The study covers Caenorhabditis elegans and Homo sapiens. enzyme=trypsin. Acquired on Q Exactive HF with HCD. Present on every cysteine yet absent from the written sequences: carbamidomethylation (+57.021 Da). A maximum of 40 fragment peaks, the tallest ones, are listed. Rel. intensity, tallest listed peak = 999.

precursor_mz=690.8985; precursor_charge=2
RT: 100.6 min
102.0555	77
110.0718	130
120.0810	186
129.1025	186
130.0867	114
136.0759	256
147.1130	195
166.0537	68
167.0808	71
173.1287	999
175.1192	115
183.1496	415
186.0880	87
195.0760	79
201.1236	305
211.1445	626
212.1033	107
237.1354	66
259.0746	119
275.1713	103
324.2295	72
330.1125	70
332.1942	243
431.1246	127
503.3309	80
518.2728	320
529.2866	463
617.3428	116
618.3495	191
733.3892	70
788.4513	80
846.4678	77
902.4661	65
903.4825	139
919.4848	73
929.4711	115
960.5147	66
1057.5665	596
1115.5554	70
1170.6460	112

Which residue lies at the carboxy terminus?
Residue: lysine (K).

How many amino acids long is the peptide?
Its length is 12 residues.

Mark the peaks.
147.1130 -> y1, 503.3309 -> y4, 618.3495 -> y5, 733.3892 -> y6, 846.4678 -> y7, 960.5147 -> y8, 1057.5665 -> y9, 529.2866 -> y9^2, 1170.6460 -> y10, 211.1445 -> b2, 324.2295 -> b3, 129.1025 -> y1-18, 130.0867 -> y1-17, 183.1496 -> a2, 212.1033 -> int PN

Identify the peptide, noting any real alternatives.
* LPLPNLDDTVRK, 99%
Looks chimeric with: SIEM[Oxidation]DGLVWGGAK (2+, m/z 689.84): 201.1236 -> b2, 275.1713 -> y3, 332.1942 -> y4, 518.2728 -> y5, 617.3428 -> y6